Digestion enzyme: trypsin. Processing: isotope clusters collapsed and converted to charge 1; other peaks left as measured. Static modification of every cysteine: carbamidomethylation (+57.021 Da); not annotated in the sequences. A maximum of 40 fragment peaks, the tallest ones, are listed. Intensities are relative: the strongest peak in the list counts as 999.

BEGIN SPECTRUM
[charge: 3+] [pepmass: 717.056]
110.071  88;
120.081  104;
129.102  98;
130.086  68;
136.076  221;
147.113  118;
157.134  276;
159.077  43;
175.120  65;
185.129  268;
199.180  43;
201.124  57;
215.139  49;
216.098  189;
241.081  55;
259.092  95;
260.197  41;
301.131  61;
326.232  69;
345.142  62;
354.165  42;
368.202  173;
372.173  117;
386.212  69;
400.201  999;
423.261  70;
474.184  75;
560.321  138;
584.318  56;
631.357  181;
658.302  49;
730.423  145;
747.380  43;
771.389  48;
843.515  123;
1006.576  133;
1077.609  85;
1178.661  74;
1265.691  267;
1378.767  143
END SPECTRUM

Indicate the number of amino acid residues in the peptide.
19 residues in total.

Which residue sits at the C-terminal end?
Lysine, written K.

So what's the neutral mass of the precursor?
Subtract 1.00728 from the m/z and multiply the result by 3: 2148.146 Da.

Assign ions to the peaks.
ion	m/z
Imm-H	110.071
y1-H2O+	129.102
y1-NH3+	130.086
Imm-Y	136.076
y1+	147.113
a2+	157.134
int. AS	159.077
b2+	185.129
int. LS	201.124
int. SQ	216.098
int. EE-H2O	241.081
int. EE	259.092
y2+	260.197
int. HY	301.131
int. SQE	345.142
y3+	423.261
int. SQEE	474.184
y4+	560.321
y5+	631.357
b6+	658.302
y6+	730.423
b7+	771.389
y7+	843.515
y8+	1006.576
y9+	1077.609
y10+	1178.661
y11+	1265.691
y12+	1378.767

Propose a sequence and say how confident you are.
1) IASQEEILSTAYLVAHYLK	99%

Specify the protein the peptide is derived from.
Glycerol-3-phosphate phosphatase (LOC118281744, A0A2H1X0X1, Spodoptera frugiperda), residues 116 to 134 (not unique: other genes encoding it, 1).